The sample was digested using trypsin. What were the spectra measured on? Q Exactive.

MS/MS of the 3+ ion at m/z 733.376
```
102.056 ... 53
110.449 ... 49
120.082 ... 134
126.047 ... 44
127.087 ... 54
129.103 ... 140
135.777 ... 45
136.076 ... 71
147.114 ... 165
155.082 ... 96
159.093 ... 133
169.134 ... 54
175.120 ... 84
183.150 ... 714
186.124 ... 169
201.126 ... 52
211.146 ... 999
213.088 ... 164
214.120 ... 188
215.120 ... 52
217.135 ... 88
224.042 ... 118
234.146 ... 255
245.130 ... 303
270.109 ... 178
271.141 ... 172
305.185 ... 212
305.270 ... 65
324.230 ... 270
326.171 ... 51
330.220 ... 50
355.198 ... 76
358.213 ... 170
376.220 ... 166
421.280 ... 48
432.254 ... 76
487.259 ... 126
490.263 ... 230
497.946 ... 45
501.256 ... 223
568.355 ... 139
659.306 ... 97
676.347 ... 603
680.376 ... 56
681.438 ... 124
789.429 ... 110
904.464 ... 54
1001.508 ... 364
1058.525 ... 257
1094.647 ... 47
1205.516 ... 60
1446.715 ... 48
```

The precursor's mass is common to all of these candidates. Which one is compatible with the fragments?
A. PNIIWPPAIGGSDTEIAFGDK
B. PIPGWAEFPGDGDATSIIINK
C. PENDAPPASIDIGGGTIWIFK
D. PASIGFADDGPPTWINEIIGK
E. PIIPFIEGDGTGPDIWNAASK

Answer: E
Totals of matched b and y ions: 1 for A, 2 for B, 1 for C, 1 for D and 16 for E.

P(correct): 99%
Peak labels: b2+ (211.146), a2+ (183.150), y6+ (676.347), y9+ (1001.508), PF internal (245.130), b3+ (324.230), y10+ (1058.525), y2+ (234.146), y5+ (490.263), y9++ (501.256), y3+ (305.185), GPD internal (270.109), y4-H2O+ (358.213), y4+ (376.220), y1+ (147.114), PD internal (213.088), y1-H2O+ (129.103), b5+ (568.355), imm. F (120.082), imm. W (159.093), PFIE internal (487.259), b6+ (681.438), y7+ (789.429), y6-NH3+ (659.306), GP internal (155.082), PF-CO internal (217.135), y8+ (904.464), GP-CO internal (127.087), imm. E (102.056), PDI internal (326.171), b4+ (421.280)